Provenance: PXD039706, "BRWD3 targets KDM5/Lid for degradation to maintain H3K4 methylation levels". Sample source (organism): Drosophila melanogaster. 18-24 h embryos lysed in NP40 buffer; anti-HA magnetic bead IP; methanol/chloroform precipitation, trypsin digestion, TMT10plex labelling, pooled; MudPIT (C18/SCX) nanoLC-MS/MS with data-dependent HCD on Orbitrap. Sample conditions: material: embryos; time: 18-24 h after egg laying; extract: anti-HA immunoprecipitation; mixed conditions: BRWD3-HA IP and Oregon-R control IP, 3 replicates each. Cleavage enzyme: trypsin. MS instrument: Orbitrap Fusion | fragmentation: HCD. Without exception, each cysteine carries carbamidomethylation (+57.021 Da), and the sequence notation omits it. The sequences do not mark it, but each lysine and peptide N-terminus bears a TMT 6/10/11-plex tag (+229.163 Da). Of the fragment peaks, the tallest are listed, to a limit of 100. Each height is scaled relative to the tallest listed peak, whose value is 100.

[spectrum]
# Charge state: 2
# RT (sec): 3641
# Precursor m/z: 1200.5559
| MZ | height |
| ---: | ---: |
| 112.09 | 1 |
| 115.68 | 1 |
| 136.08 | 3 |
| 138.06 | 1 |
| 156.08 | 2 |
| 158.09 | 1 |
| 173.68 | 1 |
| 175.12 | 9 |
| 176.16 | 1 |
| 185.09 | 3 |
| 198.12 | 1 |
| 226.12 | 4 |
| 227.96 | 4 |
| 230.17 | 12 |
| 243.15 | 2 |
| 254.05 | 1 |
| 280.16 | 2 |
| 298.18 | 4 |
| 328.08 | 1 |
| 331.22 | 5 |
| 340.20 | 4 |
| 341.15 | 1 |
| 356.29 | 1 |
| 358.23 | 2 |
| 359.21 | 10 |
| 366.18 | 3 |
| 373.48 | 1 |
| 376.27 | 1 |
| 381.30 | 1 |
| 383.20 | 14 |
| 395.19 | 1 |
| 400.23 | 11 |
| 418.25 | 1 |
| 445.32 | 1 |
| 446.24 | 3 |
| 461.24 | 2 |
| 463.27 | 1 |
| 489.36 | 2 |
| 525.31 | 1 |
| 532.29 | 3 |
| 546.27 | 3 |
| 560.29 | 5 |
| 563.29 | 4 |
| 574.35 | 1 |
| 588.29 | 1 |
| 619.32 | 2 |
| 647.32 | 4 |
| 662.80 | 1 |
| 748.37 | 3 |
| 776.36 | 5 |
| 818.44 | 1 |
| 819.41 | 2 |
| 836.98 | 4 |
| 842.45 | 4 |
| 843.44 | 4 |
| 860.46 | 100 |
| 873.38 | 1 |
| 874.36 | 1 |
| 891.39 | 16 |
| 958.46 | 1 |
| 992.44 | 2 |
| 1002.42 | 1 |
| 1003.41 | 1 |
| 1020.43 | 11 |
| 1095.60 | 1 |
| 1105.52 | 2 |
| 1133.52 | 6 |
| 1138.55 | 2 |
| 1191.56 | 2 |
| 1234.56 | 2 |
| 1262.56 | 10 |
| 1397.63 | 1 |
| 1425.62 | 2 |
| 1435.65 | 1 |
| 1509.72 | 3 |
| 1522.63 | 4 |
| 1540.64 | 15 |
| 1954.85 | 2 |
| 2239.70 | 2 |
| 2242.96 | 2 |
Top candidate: ESNSEDELEYDPSLYPQR
P(correct): 99%
Chemical formula: C100[13C]4H155N24[15N]O40; Mass error: +0.2 ppm; Share of listed intensity explained: 86%; Bonds covered: 14 of 17; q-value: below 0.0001; Order taken from the database: P12-L14, P16-Q17
What each peak is: 112.09 imm. R-NH3, 136.08 imm. Y, 158.09 y1-NH3, 175.12 y1, 185.09 int(PS), 198.12 int(PQ-CO), 226.12 int(PQ), 230.17 intact tag, 280.16 int(PSL-H2O), 298.18 int(PSL), 331.22 a1, 359.21 b1, 383.20 y3-NH3, 400.23 y3, 418.25 a2, 446.24 b2, 461.24 int(PSLY), 532.29 a3, 546.27 y4-NH3, 560.29 b3, 563.29 y4, 619.32 a4, 647.32 b4, 748.37 a5, 776.36 b5, 842.45 y7-H2O, 843.44 y7-NH3, 860.46 y7, 873.38 b6-H2O, 874.36 b6-NH3, 891.39 b6, 958.46 y8-NH3, 992.44 a7, 1002.42 b7-H2O, 1003.41 b7-NH3, 1020.43 b7, 1105.52 a8, 1133.52 b8, 1138.55 y9, 1191.56 precursor-H2O^2, 1234.56 a9, 1262.56 b9, 1397.63 a10, 1425.62 b10, 1509.72 y12, 1522.63 b11-H2O, 1540.64 b11, 1954.85 y16